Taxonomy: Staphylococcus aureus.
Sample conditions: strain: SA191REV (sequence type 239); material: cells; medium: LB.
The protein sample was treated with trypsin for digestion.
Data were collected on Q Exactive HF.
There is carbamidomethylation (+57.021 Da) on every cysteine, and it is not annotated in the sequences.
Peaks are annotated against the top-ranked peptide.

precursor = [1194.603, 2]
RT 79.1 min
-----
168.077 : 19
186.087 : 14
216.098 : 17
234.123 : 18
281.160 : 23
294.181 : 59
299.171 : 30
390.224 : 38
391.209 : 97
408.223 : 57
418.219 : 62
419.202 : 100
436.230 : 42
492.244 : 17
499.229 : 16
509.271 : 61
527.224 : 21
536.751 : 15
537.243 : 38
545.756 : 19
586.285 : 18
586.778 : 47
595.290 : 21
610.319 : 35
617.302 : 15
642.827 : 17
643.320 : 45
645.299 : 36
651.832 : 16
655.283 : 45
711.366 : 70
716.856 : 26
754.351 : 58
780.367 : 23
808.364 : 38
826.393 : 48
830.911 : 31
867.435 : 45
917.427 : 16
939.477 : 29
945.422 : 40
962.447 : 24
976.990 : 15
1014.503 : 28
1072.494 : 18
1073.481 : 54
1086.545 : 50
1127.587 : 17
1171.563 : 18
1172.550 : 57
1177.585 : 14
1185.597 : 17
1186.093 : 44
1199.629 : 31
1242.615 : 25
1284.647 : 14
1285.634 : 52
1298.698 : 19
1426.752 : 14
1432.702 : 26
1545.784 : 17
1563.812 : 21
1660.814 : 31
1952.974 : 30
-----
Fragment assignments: y2 at 294.181; y3 at 408.223; y4 at 509.271; y5 at 610.319; y6 at 711.366; y7 at 826.393; y8 at 939.477; y9 at 1086.545; y10 at 1199.629; y11 at 1298.698; y12 at 1426.752; y13 at 1563.812; y16 at 1952.974; y16++ at 976.990; b2 at 186.087; b3 at 299.171; b4 at 436.230; b8 at 962.447; b10++ at 595.290; b11++ at 651.832; y4-NH3 at 492.244; b2-H2O at 168.077; b3-H2O at 281.160; b4-H2O at 418.219; b4-NH3 at 419.202; b6-NH3 at 645.299; b7-NH3 at 808.364; b8-NH3 at 945.422; b9-H2O at 1072.494; b9-NH3 at 1073.481; b10-H2O at 1171.563; b10-NH3 at 1172.550; b10-H2O++ at 586.285; b10-NH3++ at 586.778; b11-H2O at 1284.647; b11-NH3 at 1285.634; b11-H2O++ at 642.827; b11-NH3++ at 643.320; b12-NH3 at 1432.702; b12-NH3++ at 716.856; b13-NH3 at 1545.784; b14-NH3 at 1660.814; b14-NH3++ at 830.911; precursor-H2O++ at 1185.597; precursor-NH3++ at 1186.093; internal TN at 216.098; internal HPEY at 527.224; internal PEYHQ at 655.283; internal PEYHQV at 754.351
Hits:
1. QGIHPEYHQVIFLDTTTNFK (99%)
Elemental formula: C110H162N28O32; Calculated mass: 2387.1910 Da; Intensity explained: 80%; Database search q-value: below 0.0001; Protein match: Large ribosomal subunit protein bL31B (rpmE2, P66195); Taxon: Staphylococcus aureus; Precursor neutral mass: 2387.191 Da; Stretches of unproven order: Q1-G2, P5-Y7, F19-K20